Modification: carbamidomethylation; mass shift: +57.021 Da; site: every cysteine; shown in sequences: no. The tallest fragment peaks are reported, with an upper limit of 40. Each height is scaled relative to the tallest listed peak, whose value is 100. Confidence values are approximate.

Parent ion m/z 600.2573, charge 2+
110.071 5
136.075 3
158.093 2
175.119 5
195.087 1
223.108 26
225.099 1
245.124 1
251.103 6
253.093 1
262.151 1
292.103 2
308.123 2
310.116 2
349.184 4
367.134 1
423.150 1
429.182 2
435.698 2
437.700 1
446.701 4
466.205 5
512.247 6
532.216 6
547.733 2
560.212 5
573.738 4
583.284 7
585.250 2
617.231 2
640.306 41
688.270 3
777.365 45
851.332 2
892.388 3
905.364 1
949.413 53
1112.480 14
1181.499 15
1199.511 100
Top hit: SYGDHGAYSSR
Probability: 0.99
Formula: C50H70N16O19
Monoisotopic mass: 1198.5003 Da
Matched intensity: 93%
Bonds covered: 10 of 10
Protein match: QKR58E-1 (qkr58E-1, O44435)
Location: 244-254
Measured neutral mass: 1198.500 Da
Order not fixed by the main ion series: none
Ions assigned:
110.071 5 imm. H
136.075 3 imm. Y
158.093 2 y1-NH3
175.119 5 y1
195.087 1 internal HG
223.108 26 a2
225.099 1 internal DH-CO
245.124 1 y2-NH3
251.103 6 b2
253.093 1 internal DH
262.151 1 y2
292.103 2 ?
308.123 2 b3
310.116 2 internal GDH
349.184 4 y3
367.134 1 internal GDHG
423.150 1 b4
429.182 2 ?
435.698 2 ?
437.700 1 ?
446.701 4 y8 2+
466.205 5 y9-H2O 2+
512.247 6 y4
532.216 6 a5
547.733 2 y10-H2O 2+
560.212 5 b5
573.738 4 ?
583.284 7 y5
585.250 2 ?
617.231 2 b6
640.306 41 y6
688.270 3 b7
777.365 45 y7
851.332 2 b8
892.388 3 y8
905.364 1 ?
949.413 53 y9
1112.480 14 y10
1181.499 15 ?
1199.511 100 precursor

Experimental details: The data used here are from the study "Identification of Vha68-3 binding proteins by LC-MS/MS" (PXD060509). The biological material was derived from Drosophila melanogaster. Proteolysis was carried out with trypsin. The experiment used Orbitrap Fusion Lumos as its mass spectrometer. Fragment peaks have been charge-reduced to 1+ wherever their charge could be determined.